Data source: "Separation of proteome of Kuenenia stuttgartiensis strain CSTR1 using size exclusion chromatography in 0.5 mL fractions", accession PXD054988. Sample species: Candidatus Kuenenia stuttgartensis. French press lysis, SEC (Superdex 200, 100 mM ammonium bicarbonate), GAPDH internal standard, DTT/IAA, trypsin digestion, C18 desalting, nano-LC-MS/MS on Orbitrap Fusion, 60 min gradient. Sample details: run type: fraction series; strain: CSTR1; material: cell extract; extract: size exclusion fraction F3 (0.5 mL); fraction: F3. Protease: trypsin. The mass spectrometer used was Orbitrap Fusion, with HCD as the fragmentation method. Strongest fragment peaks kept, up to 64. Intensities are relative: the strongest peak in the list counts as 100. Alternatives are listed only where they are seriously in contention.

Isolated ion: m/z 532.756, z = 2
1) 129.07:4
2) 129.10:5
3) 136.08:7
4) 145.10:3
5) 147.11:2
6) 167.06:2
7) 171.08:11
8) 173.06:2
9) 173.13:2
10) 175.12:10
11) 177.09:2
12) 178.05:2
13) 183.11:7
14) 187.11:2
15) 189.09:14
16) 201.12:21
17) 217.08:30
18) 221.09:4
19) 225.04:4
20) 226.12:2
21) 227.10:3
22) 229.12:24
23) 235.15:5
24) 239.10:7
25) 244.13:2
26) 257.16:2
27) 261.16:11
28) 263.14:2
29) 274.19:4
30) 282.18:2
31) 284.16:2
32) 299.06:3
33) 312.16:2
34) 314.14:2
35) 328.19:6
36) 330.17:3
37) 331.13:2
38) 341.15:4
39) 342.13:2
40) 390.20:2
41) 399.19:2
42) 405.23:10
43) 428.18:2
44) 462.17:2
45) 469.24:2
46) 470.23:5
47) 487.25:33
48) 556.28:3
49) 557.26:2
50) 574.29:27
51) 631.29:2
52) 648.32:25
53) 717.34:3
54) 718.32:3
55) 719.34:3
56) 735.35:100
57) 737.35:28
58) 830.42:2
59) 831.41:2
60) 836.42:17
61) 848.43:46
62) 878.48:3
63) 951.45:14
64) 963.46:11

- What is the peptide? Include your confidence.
  TDISNEMVR, 99%

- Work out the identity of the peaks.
  173.13 -> int(IS-28), 175.12 -> y1, 183.11 -> int(IS-18), 189.09 -> a2, 201.12 -> int(IS), 217.08 -> b2, 257.16 -> y2-17, 274.19 -> y2, 312.16 -> b3-18, 330.17 -> b3, 331.13 -> int(SNE), 399.19 -> b4-18, 405.23 -> y3, 462.17 -> int(SNEM), 631.29 -> y5-17, 648.32 -> y5, 717.34 -> y6-18, 718.32 -> y6-17, 735.35 -> y6, 830.42 -> y7-18, 831.41 -> y7-17, 848.43 -> y7, 963.46 -> y8
Another precursor seems to contribute: LDVYSPENK, 2+, precursor 532.77. Ions: 147.11 -> y1, 229.12 -> b2, 261.16 -> y2, 328.19 -> b3, 390.20 -> y3, 487.25 -> y4, 574.29 -> y5, 737.35 -> y6, 836.42 -> y7, 951.45 -> y8